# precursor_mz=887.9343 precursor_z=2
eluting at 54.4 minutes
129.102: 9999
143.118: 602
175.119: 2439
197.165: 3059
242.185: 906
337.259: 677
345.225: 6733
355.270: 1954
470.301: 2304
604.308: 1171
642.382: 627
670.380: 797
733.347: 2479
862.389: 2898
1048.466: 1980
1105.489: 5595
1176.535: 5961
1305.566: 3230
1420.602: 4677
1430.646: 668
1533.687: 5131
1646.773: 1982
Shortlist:
1. KLLDEAGWEEGSDGIR (99%)
Modified residues: none; Molecular formula: C76H119N21O28; Calculated mass: 1773.8533 Da; Precursor mass error: +0.4 ppm; Share of listed intensity explained: 79%; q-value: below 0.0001
What each peak is:
175.119	y1
345.225	y3
604.308	y6
733.347	y7
862.389	y8
1048.466	y9
1105.489	y10
1176.535	y11
1305.566	y12
1420.602	y13
1533.687	y14
1646.773	y15
242.185	b2
355.270	b3
470.301	b4
670.380	b6
1430.646	b13
337.259	b3-H2O
642.382	a6

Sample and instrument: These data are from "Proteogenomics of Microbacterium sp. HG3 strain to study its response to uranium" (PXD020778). Sample source (organism): Microbacterium sp. Sample details: strain: HG3. Proteolysis was carried out with trypsin. The instrument was Q Exactive HF.